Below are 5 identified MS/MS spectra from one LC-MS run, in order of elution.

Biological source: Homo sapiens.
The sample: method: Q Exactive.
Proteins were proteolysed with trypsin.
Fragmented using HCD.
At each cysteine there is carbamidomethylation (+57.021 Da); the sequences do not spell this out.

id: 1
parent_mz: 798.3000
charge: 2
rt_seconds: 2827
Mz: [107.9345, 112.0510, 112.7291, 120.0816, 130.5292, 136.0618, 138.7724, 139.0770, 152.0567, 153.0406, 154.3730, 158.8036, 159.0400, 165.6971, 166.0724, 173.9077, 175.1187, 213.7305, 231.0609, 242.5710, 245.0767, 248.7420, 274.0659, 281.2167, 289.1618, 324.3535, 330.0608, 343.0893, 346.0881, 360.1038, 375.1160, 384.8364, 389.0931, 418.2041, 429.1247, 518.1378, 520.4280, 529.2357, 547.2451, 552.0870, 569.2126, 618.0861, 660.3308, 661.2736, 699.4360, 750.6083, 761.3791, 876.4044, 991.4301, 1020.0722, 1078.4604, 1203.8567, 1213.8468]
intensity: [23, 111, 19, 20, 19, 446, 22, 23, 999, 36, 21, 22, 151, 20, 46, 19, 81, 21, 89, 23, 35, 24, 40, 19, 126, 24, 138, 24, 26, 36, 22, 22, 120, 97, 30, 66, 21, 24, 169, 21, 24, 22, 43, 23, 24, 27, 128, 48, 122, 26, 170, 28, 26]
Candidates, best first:
1. [Carbamyl]-DDDESDDTLEENR, probability 0.99
Interpreted peaks: {"y1": 175.1187, "y2": 289.1618, "y3": 418.2041, "y4": 547.2451, "y5": 660.3308, "y6": 761.3791, "y7": 876.4044, "y8": 991.4301, "y9": 1078.4604, "b1": 159.0400, "b2": 274.0659, "b3": 389.0931, "b4": 518.1378, "y4-H2O": 529.2357, "DDE internal": 360.1038}

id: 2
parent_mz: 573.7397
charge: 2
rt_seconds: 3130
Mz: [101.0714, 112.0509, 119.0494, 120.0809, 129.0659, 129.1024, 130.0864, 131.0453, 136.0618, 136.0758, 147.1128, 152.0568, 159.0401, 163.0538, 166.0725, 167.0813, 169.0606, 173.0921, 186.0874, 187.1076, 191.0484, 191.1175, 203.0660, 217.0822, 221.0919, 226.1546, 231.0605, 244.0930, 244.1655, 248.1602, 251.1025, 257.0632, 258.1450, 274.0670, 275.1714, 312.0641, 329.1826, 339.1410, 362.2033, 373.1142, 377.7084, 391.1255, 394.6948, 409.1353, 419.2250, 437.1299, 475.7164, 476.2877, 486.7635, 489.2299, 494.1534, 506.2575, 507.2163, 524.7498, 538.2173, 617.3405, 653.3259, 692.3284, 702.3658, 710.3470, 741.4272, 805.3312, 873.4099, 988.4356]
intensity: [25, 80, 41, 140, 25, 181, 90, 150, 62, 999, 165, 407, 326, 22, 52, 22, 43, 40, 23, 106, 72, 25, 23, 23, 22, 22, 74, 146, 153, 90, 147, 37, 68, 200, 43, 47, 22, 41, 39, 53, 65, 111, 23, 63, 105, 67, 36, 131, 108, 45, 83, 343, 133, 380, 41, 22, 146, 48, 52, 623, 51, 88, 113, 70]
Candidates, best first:
1. [Carbamyl]-DDYGFSGSQK, probability 0.99
Interpreted peaks: {"y1": 147.1128, "y2": 275.1714, "y3": 362.2033, "y4": 419.2250, "y5": 506.2575, "y6": 653.3259, "y7": 710.3470, "y8": 873.4099, "y9": 988.4356, "b1": 159.0401, "b2": 274.0670, "b3": 437.1299, "b4": 494.1534, "y1-H2O": 129.1024, "y1-NH3": 130.0864, "y2-NH3": 258.1450, "y5-NH3": 489.2299, "a1": 131.0453, "a3": 409.1353, "YG internal": 221.0919, "Q immonium": 101.0714, "F immonium": 120.0809, "Y immonium": 136.0758}

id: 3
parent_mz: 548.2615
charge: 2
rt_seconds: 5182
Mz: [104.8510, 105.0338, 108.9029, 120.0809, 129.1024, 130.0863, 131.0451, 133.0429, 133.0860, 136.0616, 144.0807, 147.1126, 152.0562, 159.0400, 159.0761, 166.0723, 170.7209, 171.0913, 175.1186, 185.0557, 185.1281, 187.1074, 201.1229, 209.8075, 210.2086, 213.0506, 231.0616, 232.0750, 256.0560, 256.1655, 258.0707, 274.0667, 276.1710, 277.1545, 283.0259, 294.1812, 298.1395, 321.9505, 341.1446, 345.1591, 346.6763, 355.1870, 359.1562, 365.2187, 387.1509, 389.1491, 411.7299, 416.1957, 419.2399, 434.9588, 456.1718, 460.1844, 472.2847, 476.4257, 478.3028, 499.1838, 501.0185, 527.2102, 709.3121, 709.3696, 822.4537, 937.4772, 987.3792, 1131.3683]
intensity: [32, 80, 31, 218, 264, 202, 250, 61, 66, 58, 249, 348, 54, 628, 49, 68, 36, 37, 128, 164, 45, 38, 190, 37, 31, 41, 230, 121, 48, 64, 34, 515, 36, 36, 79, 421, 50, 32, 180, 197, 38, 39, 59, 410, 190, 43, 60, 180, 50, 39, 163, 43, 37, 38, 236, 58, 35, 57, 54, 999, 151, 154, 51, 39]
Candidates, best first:
1. [Carbamyl]-DDLCALAFK, probability 0.99
Interpreted peaks: {"y1": 147.1126, "y2": 294.1812, "y3": 365.2187, "y4": 478.3028, "y6": 709.3696, "y6^2": 355.1870, "y7": 822.4537, "y7^2": 411.7299, "y8": 937.4772, "b1": 159.0400, "b2": 274.0667, "b3": 387.1509, "y1-H2O": 129.1024, "y1-NH3": 130.0863, "y2-H2O": 276.1710, "y2-NH3": 277.1545, "y6-NH3^2": 346.6763, "b2-H2O": 256.0560, "a1": 131.0451, "a3": 359.1562, "AL internal": 185.1281, "CA internal": 232.0750, "ALA internal": 256.1655, "LCA internal": 345.1591, "DLC internal": 389.1491, "CALA internal": 416.1957, "DLCA internal": 460.1844, "F immonium": 120.0809, "C(cam) immonium": 133.0429}

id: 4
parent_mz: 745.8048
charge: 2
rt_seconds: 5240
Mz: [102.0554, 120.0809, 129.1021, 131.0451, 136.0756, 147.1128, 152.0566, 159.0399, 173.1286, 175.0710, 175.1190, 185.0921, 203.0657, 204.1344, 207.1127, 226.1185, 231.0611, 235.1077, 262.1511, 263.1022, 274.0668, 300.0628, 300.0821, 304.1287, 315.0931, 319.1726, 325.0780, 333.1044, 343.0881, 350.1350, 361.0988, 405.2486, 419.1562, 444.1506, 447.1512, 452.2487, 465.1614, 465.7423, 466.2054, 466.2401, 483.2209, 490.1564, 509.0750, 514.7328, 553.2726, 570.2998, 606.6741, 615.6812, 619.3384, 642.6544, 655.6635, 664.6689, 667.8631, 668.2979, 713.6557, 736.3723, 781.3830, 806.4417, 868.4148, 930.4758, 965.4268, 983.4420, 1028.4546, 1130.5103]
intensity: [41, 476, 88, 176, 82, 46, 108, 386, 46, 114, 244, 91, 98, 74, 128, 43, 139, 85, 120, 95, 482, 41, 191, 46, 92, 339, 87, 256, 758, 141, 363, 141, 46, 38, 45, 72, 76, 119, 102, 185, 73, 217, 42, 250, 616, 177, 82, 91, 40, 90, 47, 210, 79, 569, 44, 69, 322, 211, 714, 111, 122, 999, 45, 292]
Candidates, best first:
1. [Carbamyl]-DDSFDSLDSFGSR, probability 0.99
Interpreted peaks: {"y1": 175.1190, "y2": 262.1511, "y3": 319.1726, "y4": 466.2401, "y5": 553.2726, "y6": 668.2979, "y7": 781.3830, "y8": 868.4148, "y9": 983.4420, "y10": 1130.5103, "b1": 159.0399, "b2": 274.0668, "b3": 361.0988, "y9-H2O": 965.4268, "y9-H2O^2": 483.2209, "b3-H2O": 343.0881, "b4-H2O": 490.1564, "a1": 131.0451, "a3": 333.1044, "DS-CO internal": 175.0710, "DS internal": 203.0657, "SF-CO internal": 207.1127, "SF internal": 235.1077, "FD internal": 263.1022, "DSF internal": 350.1350, "DSFD internal": 465.1614, "F immonium": 120.0809}

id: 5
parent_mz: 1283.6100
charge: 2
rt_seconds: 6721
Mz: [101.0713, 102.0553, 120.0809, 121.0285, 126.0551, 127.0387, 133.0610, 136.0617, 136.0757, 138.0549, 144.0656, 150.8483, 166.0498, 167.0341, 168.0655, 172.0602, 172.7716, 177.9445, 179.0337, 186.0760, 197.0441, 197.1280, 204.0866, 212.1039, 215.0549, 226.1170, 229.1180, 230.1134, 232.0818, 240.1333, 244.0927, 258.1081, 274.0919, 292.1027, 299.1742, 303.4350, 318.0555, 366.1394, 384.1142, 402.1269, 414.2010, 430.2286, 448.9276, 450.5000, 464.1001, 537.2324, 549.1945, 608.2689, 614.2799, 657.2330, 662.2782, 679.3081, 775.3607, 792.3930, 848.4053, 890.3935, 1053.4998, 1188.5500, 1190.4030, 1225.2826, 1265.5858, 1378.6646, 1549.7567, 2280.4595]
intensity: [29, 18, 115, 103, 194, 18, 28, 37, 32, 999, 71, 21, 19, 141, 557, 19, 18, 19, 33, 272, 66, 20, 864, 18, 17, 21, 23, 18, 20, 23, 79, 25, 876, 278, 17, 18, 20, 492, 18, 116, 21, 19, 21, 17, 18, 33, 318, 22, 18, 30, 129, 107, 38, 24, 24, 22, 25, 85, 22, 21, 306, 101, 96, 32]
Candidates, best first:
1. [Carbamyl]-DDQFLLDGQLLPDNFIAACTEK, probability 0.99
Interpreted peaks: {"y4": 537.2324, "y5": 608.2689, "y6": 679.3081, "y7": 792.3930, "y9": 1053.4998, "y11": 1265.5858, "y12": 1378.6646, "b3": 402.1269, "b4": 549.1945, "b5": 662.2782, "b6": 775.3607, "b7": 890.3935, "b10": 1188.5500, "b3-H2O": 384.1142, "Q immonium": 101.0713, "E immonium": 102.0553, "F immonium": 120.0809}